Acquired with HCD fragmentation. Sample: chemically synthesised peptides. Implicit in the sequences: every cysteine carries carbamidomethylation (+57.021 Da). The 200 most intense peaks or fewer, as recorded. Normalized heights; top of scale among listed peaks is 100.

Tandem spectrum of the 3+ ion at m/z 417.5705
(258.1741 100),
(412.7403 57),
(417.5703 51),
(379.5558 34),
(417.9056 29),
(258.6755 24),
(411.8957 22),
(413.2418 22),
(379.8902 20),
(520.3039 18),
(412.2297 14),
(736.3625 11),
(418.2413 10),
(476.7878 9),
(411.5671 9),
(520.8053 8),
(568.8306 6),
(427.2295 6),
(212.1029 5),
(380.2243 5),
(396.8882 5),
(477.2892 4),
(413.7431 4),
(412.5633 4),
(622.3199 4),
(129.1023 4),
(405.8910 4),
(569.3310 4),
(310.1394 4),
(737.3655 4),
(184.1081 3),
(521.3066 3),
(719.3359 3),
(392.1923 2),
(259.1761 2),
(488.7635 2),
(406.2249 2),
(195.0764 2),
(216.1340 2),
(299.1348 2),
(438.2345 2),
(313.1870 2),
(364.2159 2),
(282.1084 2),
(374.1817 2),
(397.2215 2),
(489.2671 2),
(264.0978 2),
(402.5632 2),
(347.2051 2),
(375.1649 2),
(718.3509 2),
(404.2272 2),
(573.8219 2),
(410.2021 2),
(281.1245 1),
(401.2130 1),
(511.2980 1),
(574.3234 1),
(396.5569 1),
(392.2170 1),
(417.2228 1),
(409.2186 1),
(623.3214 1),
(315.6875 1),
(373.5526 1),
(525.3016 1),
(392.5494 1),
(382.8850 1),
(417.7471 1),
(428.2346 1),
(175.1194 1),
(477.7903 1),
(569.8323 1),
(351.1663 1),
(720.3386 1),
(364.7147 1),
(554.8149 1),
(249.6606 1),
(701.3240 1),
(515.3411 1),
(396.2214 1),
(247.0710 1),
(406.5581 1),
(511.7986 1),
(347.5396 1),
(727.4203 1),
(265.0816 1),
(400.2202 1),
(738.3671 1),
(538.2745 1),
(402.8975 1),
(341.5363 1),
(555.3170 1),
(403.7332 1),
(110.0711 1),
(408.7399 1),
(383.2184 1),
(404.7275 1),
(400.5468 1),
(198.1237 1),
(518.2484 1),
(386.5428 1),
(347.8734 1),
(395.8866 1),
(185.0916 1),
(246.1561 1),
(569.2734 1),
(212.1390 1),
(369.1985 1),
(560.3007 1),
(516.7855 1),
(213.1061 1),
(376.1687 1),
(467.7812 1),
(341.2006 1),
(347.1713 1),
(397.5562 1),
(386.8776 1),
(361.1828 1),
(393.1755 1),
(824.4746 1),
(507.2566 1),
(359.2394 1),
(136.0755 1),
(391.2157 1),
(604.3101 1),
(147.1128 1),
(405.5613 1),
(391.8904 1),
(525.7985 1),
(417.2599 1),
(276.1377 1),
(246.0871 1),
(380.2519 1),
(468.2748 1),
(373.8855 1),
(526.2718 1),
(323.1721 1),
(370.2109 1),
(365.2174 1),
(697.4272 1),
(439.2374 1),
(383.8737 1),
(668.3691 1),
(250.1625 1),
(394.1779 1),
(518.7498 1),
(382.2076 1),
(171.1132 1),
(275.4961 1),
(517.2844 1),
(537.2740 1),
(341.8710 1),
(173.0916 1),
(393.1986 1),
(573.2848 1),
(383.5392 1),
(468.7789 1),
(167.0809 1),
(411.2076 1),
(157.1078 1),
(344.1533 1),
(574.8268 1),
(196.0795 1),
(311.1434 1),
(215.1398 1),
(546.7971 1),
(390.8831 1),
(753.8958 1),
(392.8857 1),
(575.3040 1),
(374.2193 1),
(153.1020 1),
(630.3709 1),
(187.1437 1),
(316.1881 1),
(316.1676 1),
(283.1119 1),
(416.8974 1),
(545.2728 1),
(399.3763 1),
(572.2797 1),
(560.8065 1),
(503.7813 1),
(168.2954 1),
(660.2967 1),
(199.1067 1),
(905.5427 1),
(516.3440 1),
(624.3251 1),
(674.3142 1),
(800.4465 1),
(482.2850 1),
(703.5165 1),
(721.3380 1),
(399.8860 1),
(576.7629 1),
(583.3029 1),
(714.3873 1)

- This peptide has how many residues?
  It contains 11 residues.

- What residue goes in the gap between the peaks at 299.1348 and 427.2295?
  The gap amounts to 128.0947; the matching residue is lysine (K) at residue mass 128.0950.

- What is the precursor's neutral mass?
  1249.690 Da, found by subtracting 1.00728 from the m/z and multiplying the difference by 3.

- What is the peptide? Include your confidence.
  NPSKPPDLRAR - confident, 99%

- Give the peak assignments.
    157.1078 y1-H2O
  167.0809 int PS-H2O
  175.1194 y1
  184.1081 a2
  185.0916 int PS
  195.0764 b2-NH3
  196.0795 b2-NH3 M+1
  198.1237 int SK-H2O
  212.1029 b2
  213.1061 b2 M+1
  216.1340 int SK
  246.1561 y2
  249.6606 y4-NH3 2+
  250.1625 y4-NH3 2+ M+1
  258.1741 y4 2+
  258.6755 y4 2+ M+1
  259.1761 y4 2+ M+2
  281.1245 b3-H2O
  282.1084 b3-NH3
  283.1119 b3-NH3 M+1
  299.1348 b3
  310.1394 int PPD
  311.1434 int PPD M+1
  313.1870 int PSK
  315.6875 y5 2+
  316.1881 y5 2+ M+1
  347.2051 y9 3+
  347.5396 y9 3+ M+1
  347.8734 y9 3+ M+2
  364.2159 y6 2+
  364.7147 y6 2+ M+1
  365.2174 y6 2+ M+2
  379.5558 y10 3+
  379.8902 y10 3+ M+1
  380.2243 y10 3+ M+2
  403.7332 y7-H2O 2+
  404.2272 y7-NH3 2+
  404.7275 y7-NH3 2+ M+1
  409.2186 b4-H2O
  410.2021 b4-NH3
  411.2076 b4-NH3 M+1
  411.5671 precursor-H2O 3+
  411.8957 precursor-NH3 3+
  412.2297 precursor-NH3 3+ M+1
  412.5633 precursor-NH3 3+ M+2
  412.7403 y7 2+
  413.2418 y7 2+ M+1
  413.7431 y7 2+ M+2
  417.5703 precursor 3+
  417.9056 precursor 3+ M+1
  418.2413 precursor 3+ M+2
  427.2295 b4
  428.2346 b4 M+1
  438.2345 int KPPD
  439.2374 int KPPD M+1
  467.7812 y8-H2O 2+
  468.2748 y8-NH3 2+
  468.7789 y8-NH3 2+ M+1
  476.7878 y8 2+
  477.2892 y8 2+ M+1
  477.7903 y8 2+ M+2
  507.2566 b5-NH3
  511.2980 y9-H2O 2+
  511.7986 y9-H2O 2+ M+1
  515.3411 y4
  516.3440 y4 M+1
  520.3039 y9 2+
  520.8053 y9 2+ M+1
  521.3066 y9 2+ M+2
  568.8306 y10 2+
  569.3310 y10 2+ M+1
  569.8323 y10 2+ M+2
  604.3101 b6-NH3
  622.3199 int PSKPPD
  623.3214 int PSKPPD M+1
  624.3251 int PSKPPD M+2
  630.3709 y5
  718.3509 b7-H2O
  719.3359 b7-NH3
  720.3386 b7-NH3 M+1
  721.3380 b7-NH3 M+2
  727.4203 y6
  736.3625 b7
  737.3655 b7 M+1
  738.3671 b7 M+2
  824.4746 y7